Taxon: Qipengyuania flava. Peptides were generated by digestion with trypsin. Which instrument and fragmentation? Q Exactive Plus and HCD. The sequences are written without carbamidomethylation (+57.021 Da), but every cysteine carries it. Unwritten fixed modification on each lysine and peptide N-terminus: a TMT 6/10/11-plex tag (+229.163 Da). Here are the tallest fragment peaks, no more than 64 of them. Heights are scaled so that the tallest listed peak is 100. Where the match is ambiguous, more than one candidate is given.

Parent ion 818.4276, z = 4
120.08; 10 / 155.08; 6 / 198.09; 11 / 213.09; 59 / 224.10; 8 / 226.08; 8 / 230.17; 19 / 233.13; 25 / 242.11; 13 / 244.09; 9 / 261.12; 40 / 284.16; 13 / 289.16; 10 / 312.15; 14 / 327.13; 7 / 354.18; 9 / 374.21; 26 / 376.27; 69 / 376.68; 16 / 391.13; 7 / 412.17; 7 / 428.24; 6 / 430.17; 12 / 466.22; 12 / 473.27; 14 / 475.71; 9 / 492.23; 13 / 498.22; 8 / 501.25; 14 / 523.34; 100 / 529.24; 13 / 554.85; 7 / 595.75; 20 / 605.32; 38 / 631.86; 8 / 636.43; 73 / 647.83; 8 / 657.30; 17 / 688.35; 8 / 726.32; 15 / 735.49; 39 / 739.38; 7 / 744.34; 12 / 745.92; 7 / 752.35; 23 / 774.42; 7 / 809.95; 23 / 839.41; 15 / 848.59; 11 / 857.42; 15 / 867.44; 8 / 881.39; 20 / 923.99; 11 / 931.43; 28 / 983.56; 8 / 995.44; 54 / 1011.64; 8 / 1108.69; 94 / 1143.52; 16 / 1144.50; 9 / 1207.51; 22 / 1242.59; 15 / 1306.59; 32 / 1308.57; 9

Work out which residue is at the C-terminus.
It is lysine (K).

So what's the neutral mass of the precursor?
The neutral mass is 3269.681 Da, from (m/z − 1.00728) × 4.

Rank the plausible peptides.
  M[+15.9949]DIM[+15.9949]ENPDVPGSMGVQSIPYLVLFK: very high, 99%

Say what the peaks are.
523.34 → y2
1108.69 → y7
636.43 → y3
376.27 → y1
213.09 → PD internal
995.44 → b6
261.12 → PY internal
735.49 → y4
605.32 → b3
1306.59 → b9
931.43 → b6-CH4SO
374.21 → IPY internal
233.13 → PY-CO internal
752.35 → b4
1207.51 → b8
881.39 → b5
230.17 → tag ion
1143.52 → b8-CH4SO
1242.59 → b9-CH4SO
312.15 → PDV internal
473.27 → PYLV internal
492.23 → b2
529.24 → PGSMGV internal
242.11 → PGS internal
430.17 → PGSMG internal
848.59 → y5
120.08 → imm F
244.09 → EN internal
224.10 → PGS-H2O internal
226.08 → EN-H2O internal
688.35 → b4-CH4SO
1011.64 → y6
327.13 → NPD internal
554.85 → y7++
391.13 → M[+15.9949]EN internal
428.24 → b2-CH4SO
155.08 → PG internal

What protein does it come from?
Thioredoxin (trxA, A0A222EV50), residues 57 to 81.

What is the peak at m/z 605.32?
Peak at m/z 605.32, assigned b3: the first 3 residues (MDI), charge 1+.